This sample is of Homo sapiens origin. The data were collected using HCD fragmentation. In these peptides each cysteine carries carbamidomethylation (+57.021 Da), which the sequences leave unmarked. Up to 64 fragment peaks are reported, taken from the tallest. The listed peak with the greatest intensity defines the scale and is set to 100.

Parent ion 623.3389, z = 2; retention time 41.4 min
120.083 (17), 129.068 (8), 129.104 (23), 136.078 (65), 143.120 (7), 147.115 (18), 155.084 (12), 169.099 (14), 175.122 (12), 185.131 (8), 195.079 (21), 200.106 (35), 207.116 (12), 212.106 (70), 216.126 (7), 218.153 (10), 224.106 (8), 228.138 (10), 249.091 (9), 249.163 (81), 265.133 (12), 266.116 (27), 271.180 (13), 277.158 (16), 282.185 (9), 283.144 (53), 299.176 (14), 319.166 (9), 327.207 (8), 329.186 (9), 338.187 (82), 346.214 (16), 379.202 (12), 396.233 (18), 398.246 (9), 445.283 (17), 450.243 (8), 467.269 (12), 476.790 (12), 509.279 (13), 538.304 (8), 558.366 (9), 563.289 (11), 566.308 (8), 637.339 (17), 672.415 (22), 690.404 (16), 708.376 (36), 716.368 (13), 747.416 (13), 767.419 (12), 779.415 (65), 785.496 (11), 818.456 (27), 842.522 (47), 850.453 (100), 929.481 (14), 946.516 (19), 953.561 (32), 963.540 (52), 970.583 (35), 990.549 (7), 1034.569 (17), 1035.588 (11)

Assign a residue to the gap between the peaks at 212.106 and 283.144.
Observed 71.038, residue mass 71.037, matched to alanine (A).

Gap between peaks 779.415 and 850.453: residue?
Gap of 71.038 observed, consistent with residue mass 71.037 for alanine (A).

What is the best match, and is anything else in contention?
NPALAAAALDYR - confident, 99%

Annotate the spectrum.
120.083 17 ?
129.068 8 ?
129.104 23 ?
136.078 65 immonium Y
143.120 7 ?
147.115 18 ?
155.084 12 ?
169.099 14 int(PA)
175.122 12 y1+
185.131 8 int(AL)
195.079 21 b2-NH3+
200.106 35 ?
207.116 12 ?
212.106 70 b2+
216.126 7 ?
218.153 10 ?
224.106 8 ?
228.138 10 ?
249.091 9 ?
249.163 81 ?
265.133 12 b3-H2O+
266.116 27 b3-NH3+
271.180 13 ?
277.158 16 ?
282.185 9 int(PAL)
283.144 53 b3+
299.176 14 ?
319.166 9 ?
327.207 8 int(ALAA)
329.186 9 ?
338.187 82 y2+
346.214 16 ?
379.202 12 b4-NH3+
396.233 18 b4+
398.246 9 ?
445.283 17 ?
450.243 8 b5-NH3+
467.269 12 b5+
476.790 12 ?
509.279 13 y10-NH3++
538.304 8 b6+
558.366 9 ?
563.289 11 ?
566.308 8 ?
637.339 17 y5+
672.415 22 ?
690.404 16 ?
708.376 36 y6+
716.368 13 ?
747.416 13 ?
767.419 12 ?
779.415 65 y7+
785.496 11 ?
818.456 27 ?
842.522 47 ?
850.453 100 y8+
929.481 14 ?
946.516 19 y9-NH3+
953.561 32 ?
963.540 52 y9+
970.583 35 ?
990.549 7 ?
1034.569 17 y10+
1035.588 11 ?

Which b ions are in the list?
b2, b3, b4, b5 and b6.

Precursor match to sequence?
The error is +9.6 ppm relative to the theoretical m/z of 623.3329.

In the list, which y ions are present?
y1, y2, y5, y6, y7, y8, y9 and y10.